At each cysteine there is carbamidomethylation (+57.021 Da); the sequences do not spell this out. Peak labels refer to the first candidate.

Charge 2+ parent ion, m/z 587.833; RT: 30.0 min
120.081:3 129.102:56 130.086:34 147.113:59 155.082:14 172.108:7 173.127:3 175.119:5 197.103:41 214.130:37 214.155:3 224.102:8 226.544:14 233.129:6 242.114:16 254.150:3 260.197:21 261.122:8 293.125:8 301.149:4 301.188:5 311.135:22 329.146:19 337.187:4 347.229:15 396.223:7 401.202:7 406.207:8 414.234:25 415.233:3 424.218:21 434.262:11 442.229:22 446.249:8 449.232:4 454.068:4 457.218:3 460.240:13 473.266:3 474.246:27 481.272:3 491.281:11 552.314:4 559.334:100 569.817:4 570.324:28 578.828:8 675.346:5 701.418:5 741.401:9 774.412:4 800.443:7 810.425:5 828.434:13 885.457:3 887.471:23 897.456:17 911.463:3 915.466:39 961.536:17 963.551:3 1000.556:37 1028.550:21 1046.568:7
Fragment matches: y1 147.113 | y2 260.197 | y3 347.229 | y4 434.262 | y5 491.281 | y7 701.418 | y9 961.536 | y9^2 481.272 | b2 214.130 | b4 474.246 | b7 741.401 | b8 828.434 | b9 915.466 | b10 1028.550 | y1-H2O 129.102 | y1-NH3 130.086 | y5-H2O 473.266 | y6-H2O 570.324 | b2-NH3 197.103 | b4-NH3 457.218 | b8-H2O 810.425 | b8-NH3^2 406.207 | b9-H2O 897.456 | b9-H2O^2 449.232 | a4 446.249 | a8 800.443 | a9 887.471 | a10 1000.556 | parent-H2O^2 578.828 | int. PG 155.082 | int. PGS-H2O 224.102 | int. PY-CO 233.129 | int. PGS 242.114 | int. PY 261.122 | int. PGSS 329.146 | int. PGSSL 442.229
Sequences that fit:
- GRPYIPGSSLK (firm)
Monoisotopic mass: 1173.6506 Da | From protein: CRISPR system Cms endoribonuclease Csm3 (Ferpe_1552, H9UDM6) | Location: 46-56 | Stretches of unproven order: G1-R2, P3-Y4, I5-P6

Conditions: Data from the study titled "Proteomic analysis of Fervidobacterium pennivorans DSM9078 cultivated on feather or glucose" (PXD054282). Sample source (organism): Fervidobacterium pennivorans DSM 9078. Recorded for this sample: strain: DSM 9078; genome: CP003260. enzyme=trypsin. Data acquired on Orbitrap Exploris 480.